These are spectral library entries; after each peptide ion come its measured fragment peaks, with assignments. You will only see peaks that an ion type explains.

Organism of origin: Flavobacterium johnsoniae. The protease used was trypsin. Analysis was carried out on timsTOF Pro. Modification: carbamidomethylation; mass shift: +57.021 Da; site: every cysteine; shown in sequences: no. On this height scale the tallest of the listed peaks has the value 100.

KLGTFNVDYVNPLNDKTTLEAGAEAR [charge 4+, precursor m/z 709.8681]
246.155|2 y2
325.187|2 internal-NPL
375.197|4 y3
440.217|3 internal-PLND
446.232|3 y4
503.258|22 y5
547.317|3 b5
574.295|15 y6
644.342|3 b6-17
661.368|10 b6
703.336|15 y7
760.437|4 b7
816.421|6 y8
875.461|28 b8
917.470|5 y9
1018.519|6 y10
1021.499|4 b9-17
1038.522|29 b9
1137.592|12 b10
1233.634|2 b11-18
1251.634|8 b11
1261.650|4 y12
1357.676|2 y13-18
1375.680|20 y13
1488.769|7 y14
1567.801|4 y15-18
1585.821|100 y15
1682.845|8 y16-17
1699.862|56 y16
1781.922|2 y17-17
1798.926|9 y17
1944.969|2 y18-17
1962.005|8 y18
2134.110|2 b19
Estimated confidence: 0.99

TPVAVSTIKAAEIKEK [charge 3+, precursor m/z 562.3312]
258.143|6 y2-18
276.156|5 y2
298.177|6 b3
458.772|4 y8(2+)
528.653|46 y15(3+)
609.361|20 y11(2+)
638.349|6 b7-18
646.383|7 y5
699.408|5 y6-18
717.418|8 y6
770.455|5 y7-18
788.446|22 y7
916.528|10 y8
1029.640|9 y9
1316.794|32 y12
1387.816|80 y13
1486.880|100 y14
1565.925|12 y15-18
1684.997|41 precursor
Estimated confidence: 0.99

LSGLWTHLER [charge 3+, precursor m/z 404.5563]
287.131|4 y2-17
304.158|11 y2
328.181|8 y5(2+)
380.191|3 internal-HLE
407.184|3 internal-WTH-18
417.246|13 y3
421.218|2 y6(2+)
425.195|2 internal-WTH
444.225|7 internal-SGLW
537.282|6 y4-17
554.304|58 y4
638.321|4 y5-17
655.353|100 y5
824.398|10 y6-17
841.431|46 y6
Estimated confidence: 0.99